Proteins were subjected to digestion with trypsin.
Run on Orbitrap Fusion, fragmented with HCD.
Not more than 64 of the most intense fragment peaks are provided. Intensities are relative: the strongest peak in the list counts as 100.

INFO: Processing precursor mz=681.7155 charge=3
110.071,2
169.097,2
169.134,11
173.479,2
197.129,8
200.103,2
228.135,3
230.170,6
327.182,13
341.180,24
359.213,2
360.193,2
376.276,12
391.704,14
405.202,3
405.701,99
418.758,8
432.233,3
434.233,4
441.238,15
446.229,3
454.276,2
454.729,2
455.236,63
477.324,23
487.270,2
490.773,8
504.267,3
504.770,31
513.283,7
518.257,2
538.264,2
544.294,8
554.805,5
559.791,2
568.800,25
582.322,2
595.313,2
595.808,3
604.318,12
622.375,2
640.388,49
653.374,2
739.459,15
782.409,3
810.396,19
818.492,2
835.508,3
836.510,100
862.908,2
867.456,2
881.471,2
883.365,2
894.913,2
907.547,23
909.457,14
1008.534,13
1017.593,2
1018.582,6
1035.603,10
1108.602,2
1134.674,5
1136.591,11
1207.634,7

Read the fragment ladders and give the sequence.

The precursor ion at m/z 681.7155 carries charge 3+, so its neutral mass is 2042.125 Da.

y series, read from the C-terminus, starting from water plus a proton (19.018):
y1 376.276: +357.258 = K(+229.16)
y2 477.324: +101.048 = T
y3 640.388: +163.064 = Y
y4 739.459: +99.071 = V
y5 836.510: +97.051 = P
y6 907.547: +71.037 = A
y7 1035.603: +128.056 = Q
y8 1134.674: +99.071 = V
From the last y ion to the whole peptide (MH+): 908.46 = a stretch of undetermined residues

Reading the b ions from the N-terminus, with a proton (1.007) as the start:
b1 359.213: +358.206 = E with the terminal +229.16
b2 487.270: +128.057 = Q
b3 544.294: +57.024 = G
b5 810.396: +266.102 = maybe E + H; order not shown
b6 909.457: +99.061 = V
b7 1008.534: +99.077 = V
b8 1136.591: +128.057 = Q
b9 1207.634: +71.043 = A

Combined: [TMT6plex]-EQG{266.102}VVQAPVYTK[TMT6plex]. These steps give only the mass of each gap.

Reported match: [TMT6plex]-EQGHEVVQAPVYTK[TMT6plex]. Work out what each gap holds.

266.102 = HE (calculated 266.102)
Its calculated mass is 2042.120 Da, and the precursor gives 2042.125.

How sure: almost certain
Identified fragments: 376.276 [y1+ +K[TMT6plex]] | 477.324 [y2+ +T] | 640.388 [y3+ +Y] | 739.459 [y4+ +V] | 836.510 [y5+ +P] | 418.758 [y5++] | 907.547 [y6+ +A] | 454.276 [y6++] | 1035.603 [y7+ +Q] | 1134.674 [y8+ +V] | 359.213 [b1+ +[TMT6plex]-E] | 487.270 [b2+ +Q] | 544.294 [b3+ +G] | 341.180 [b4++ +H] | 810.396 [b5+ +E] | 405.701 [b5++] | 909.457 [b6+ +V] | 455.236 [b6++] | 1008.534 [b7+ +V] | 504.770 [b7++] | 1136.591 [b8+ +Q] | 568.800 [b8++] | 1207.634 [b9+ +A] | 604.318 [b9++] | 622.375 [y3-H2O+] | 818.492 [y5-H2O+] | 1017.593 [y7-H2O+] | 1018.582 [y7-NH3+] | 446.229 [b6-H2O++] | 559.791 [b8-H2O++] | 595.313 [b9-H2O++] | 595.808 [b9-NH3++] | 881.471 [a6+] | 1108.602 [a8+] | 169.097 [internal AP] | 169.134 [internal PV-CO] | 197.129 [internal PV] | 200.103 [internal QA] | 228.135 [internal VQ] | 360.193 [internal PVY] | 110.071 [H immonium] | 230.170 [intact tag]